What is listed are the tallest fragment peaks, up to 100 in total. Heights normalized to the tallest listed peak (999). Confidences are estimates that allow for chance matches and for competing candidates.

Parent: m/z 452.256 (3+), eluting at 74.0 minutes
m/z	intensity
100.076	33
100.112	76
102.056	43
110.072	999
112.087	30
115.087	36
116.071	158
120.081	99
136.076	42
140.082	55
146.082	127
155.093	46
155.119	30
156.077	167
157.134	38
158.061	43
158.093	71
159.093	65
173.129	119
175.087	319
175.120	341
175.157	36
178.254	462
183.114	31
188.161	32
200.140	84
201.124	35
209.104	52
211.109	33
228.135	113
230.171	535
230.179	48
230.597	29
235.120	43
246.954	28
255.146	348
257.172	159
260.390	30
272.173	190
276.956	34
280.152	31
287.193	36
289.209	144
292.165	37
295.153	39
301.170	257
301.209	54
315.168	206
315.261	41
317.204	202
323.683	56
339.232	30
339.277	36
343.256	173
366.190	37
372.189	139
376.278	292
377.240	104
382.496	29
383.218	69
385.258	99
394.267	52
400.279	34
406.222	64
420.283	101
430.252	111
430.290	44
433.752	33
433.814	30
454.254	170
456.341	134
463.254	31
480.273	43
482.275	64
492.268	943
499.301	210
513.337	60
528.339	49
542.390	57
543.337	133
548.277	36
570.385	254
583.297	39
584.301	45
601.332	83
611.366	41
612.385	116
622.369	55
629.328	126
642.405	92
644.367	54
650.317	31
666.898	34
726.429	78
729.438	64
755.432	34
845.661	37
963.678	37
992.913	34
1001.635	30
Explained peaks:
175.120  y1
272.173  y2
385.258  y3
499.301  y4
612.385  y5
726.429  y6
377.240  b1
492.268  b2
629.328  b3
315.168  b3++
372.189  b4++
158.093  y1-NH3
255.146  y2-NH3
482.275  y4-NH3
601.332  a3
110.072  imm H
112.087  imm R-NH3
120.081  imm F
230.171  whole tag
Proposed peptide: [TMT6plex]-FDHNINLPR [high]
Modifications: a TMT 6/10/11-plex tag on the N-terminus
Bond coverage: 8 of 8
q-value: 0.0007
Taxon: Desulfitobacterium hafniense
Measured neutral mass: 1353.746 Da

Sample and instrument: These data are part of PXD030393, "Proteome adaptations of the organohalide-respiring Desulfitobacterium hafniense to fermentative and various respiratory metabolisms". Derived from Desulfitobacterium hafniense DCB-2. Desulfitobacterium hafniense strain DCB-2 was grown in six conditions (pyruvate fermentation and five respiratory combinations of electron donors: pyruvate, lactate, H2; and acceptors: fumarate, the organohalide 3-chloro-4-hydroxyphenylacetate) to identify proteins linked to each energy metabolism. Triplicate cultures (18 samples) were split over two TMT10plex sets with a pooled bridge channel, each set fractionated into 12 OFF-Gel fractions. Recorded for this sample: strain: DCB-2; material: cells; extract: OFF-Gel peptide fraction; fraction: 10. The proteins underwent trypsin digestion. Instrument: Orbitrap Fusion Lumos, HCD.